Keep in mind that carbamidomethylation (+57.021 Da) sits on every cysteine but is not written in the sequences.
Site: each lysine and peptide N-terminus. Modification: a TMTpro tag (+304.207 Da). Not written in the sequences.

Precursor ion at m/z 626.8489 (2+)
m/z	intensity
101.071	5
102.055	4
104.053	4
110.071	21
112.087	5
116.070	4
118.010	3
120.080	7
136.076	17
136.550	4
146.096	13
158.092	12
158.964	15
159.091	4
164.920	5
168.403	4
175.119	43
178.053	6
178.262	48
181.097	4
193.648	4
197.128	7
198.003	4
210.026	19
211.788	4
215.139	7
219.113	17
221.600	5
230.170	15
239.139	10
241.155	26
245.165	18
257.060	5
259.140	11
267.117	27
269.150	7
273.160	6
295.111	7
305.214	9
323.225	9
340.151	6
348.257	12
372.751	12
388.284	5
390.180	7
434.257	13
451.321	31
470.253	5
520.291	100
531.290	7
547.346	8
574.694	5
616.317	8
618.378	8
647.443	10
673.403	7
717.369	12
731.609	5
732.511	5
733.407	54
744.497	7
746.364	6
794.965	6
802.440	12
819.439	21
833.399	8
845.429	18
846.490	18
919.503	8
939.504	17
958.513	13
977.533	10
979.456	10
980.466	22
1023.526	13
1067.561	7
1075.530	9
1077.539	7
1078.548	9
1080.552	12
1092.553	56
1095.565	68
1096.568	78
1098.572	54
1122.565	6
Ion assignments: {"175.12": "y1", "520.29": "y4", "819.44": "y7", "434.26": "b1", "547.35": "b2", "618.38": "b3", "733.41": "b4", "846.49": "b5", "977.53": "b6", "158.09": "y1-NH3", "259.14": "y2-NH3", "390.18": "y3-NH3", "102.06": "imm E", "104.05": "imm M", "112.09": "imm R-NH3", "305.21": "whole tag"}
Peptide: ELADLMTR - 98%
Mods: only the fixed ones
Theoretical neutral mass: 1251.6818 Da
Error: +1.2 ppm
Explained intensity: 26%
Cleavages seen: 7 of 7
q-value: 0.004
Taxon: Mus musculus
Observed mass: 1251.683 Da
Residues the ladder does not order: none

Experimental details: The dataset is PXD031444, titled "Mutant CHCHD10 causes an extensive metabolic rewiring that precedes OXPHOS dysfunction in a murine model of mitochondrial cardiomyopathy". organism=Mus musculus. Sample conditions: material: heart. Digest: trypsin. Acquisition details: instrument Orbitrap Fusion Lumos, fragmentation HCD.